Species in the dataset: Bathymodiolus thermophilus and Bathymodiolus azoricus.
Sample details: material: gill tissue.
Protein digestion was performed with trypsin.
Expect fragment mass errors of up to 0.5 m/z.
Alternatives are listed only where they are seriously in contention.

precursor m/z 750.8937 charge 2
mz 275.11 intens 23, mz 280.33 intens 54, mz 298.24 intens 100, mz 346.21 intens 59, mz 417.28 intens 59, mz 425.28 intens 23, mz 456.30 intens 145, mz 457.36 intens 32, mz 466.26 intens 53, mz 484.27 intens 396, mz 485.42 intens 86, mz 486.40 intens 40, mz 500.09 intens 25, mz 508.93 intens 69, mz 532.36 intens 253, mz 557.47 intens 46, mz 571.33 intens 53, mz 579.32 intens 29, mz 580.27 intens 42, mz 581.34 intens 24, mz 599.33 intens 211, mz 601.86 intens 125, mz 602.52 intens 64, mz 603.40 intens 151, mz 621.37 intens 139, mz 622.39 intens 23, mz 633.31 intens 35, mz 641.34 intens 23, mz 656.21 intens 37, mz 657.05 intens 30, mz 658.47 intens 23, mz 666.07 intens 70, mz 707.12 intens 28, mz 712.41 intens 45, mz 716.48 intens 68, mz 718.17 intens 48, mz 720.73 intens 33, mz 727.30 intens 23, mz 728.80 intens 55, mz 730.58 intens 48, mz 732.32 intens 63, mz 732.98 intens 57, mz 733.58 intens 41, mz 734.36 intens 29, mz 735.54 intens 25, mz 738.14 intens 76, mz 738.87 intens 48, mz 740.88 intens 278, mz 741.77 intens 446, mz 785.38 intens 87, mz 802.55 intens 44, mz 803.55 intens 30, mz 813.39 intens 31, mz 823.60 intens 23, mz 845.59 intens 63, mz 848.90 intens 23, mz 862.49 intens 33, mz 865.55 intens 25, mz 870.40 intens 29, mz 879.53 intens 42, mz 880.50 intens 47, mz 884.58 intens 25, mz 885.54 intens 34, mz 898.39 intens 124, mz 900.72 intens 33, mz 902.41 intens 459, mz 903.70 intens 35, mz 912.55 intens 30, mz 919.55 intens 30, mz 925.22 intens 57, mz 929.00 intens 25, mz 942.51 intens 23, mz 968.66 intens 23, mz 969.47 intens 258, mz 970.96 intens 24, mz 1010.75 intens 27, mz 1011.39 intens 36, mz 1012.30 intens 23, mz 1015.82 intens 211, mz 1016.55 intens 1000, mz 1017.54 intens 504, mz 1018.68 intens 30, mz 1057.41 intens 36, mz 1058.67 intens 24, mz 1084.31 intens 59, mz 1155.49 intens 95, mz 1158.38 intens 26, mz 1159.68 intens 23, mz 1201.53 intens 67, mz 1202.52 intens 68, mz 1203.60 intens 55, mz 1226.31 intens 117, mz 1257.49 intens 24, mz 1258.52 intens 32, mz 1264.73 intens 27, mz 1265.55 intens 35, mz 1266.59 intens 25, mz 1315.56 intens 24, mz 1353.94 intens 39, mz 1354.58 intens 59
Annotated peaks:
- y2, 275.11
- y3, 346.21
- y4, 417.28
- y5, 532.36
- y6, 603.40
- y7, 716.48
- y9, 902.41
- y10, 1015.82
- y11, 1201.53
- b5, 599.33
- b6, 656.21
- b7, 785.38
- b8, 898.39
- b9, 969.47
- b11, 1155.49
- b12, 1226.31
- b13, 1354.58
- b8-H2O, 880.50
- a5, 571.33
- prec-H2O²⁺, 741.77
Top hit: AVEWLGELADAAQK
Reliability: highly likely, 90%
Alternative assignments: none in contention
PTMs: none
Formula: C67H105N17O22
Theoretical neutral mass: 1499.7620 Da
Precursor error: +7.2 ppm
Cleavages seen: 11 of 13
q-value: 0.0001
Residues whose order the peaks leave open: A1-E3